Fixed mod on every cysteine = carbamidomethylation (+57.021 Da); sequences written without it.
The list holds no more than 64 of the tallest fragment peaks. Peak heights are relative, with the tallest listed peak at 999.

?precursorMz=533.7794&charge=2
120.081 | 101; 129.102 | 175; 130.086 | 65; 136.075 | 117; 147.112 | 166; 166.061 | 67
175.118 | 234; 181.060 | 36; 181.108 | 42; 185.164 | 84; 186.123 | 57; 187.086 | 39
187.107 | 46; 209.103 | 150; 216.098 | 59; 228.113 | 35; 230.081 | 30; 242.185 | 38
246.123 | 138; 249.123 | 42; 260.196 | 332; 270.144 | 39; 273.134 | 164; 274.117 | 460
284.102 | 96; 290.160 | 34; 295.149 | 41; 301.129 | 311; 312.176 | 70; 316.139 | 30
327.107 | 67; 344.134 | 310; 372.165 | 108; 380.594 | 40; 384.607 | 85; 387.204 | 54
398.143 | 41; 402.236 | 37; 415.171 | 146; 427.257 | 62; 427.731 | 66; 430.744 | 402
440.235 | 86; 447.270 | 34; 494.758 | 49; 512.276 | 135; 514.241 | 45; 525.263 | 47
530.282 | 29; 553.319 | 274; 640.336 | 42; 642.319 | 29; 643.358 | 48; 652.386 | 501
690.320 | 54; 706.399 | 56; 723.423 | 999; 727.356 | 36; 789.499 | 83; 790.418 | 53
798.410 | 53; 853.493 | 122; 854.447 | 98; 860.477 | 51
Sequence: (carb)-YHAVLQHR
Est. probability: 0.99
Mods: carbamylation on the N-terminus | Molecular formula: C47H71N17O12 | Explained intensity: 47% | Bonds covered: 7 of 7 | Protein: Kanadaptin (SLC4A1AP, Q9BWU0) | Residues: 155-162 | Protein's organism: Homo sapiens | Stretches of unproven order: none
Peak identities:
136.075  Imm-Y
175.118  y1
181.108  int(HA-CO)
209.103  int(HA)
295.149  y2-NH3
312.176  y2
316.139  a2
344.134  b2
415.171  b3
430.744  y7^2+
440.235  y3
514.241  b4
525.263  p-NH3^2+
553.319  y4
652.386  y5
706.399  y6-NH3
723.423  y6
860.477  y7

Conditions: The specimen is from Homo sapiens. Conditions of this sample: run type: fraction series; strain: HEK293; material: cells; dose: 1 mg peptide; fraction: 06. Proteolytic enzyme: trypsin. The experiment used HCD for fragmentation.